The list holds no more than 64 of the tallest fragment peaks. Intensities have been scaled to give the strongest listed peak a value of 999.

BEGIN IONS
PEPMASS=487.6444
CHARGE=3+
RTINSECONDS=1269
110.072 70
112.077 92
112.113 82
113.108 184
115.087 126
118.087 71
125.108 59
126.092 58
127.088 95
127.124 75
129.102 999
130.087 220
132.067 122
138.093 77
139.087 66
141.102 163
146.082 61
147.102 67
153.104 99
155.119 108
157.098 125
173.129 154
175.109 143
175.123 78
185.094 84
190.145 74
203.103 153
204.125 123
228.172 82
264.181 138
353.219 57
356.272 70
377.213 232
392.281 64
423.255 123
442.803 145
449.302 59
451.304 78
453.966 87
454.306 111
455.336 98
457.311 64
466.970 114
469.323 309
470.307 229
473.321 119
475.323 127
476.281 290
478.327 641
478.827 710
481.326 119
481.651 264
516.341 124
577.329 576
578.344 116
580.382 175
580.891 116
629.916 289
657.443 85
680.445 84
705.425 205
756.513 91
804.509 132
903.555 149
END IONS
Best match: TTVKKVVKTVTTR (confidence 0.99)
Calculated monoisotopic mass: 1459.9086 Da; Error: +1.9 ppm; Explained intensity: 29%; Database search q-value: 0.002; Protein match: Catenin delta-1 (CTNND1, O60716); Location: 139-151; Measured neutral mass: 1459.911 Da
Interpreted peaks: [(577.329, "y5"), (476.281, "y4"), (629.916, "y11^2+"), (377.213, "y3"), (705.425, "y6"), (580.382, "y10^2+"), (203.103, "b2"), (903.555, "y8"), (442.803, "b8^2+"), (175.109, "a2"), (804.509, "y7"), (516.341, "y9^2+"), (455.336, "VKKV internal"), (185.094, "b2-H2O"), (680.445, "y12^2+"), (353.219, "y6^2+")]

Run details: Sample from Homo sapiens. The study asks how the H3K27M histone mutation shapes HLA class I peptide presentation in paediatric diffuse midline glioma. Patient-derived H3K27M-mutant cell lines and isogenic lines with the mutant allele knocked out were profiled by immunopeptidomics, basal and after IFN-gamma stimulation. This subset holds the untreated BT245 parental and knockout samples, each as two acetonitrile fraction pools. Sample details: strain: BT245; material: cells; genotype: H3K27M knockout (mutant H3F3A allele disrupted); health: diffuse midline glioma, H3K27-altered; treatment: untreated; medium: tumour stem medium; extract: HLA class I immunoprecipitation (W6/32). A protease was not used on the sample before the peptides were measured. These are HCD spectra acquired on Orbitrap Exploris 480.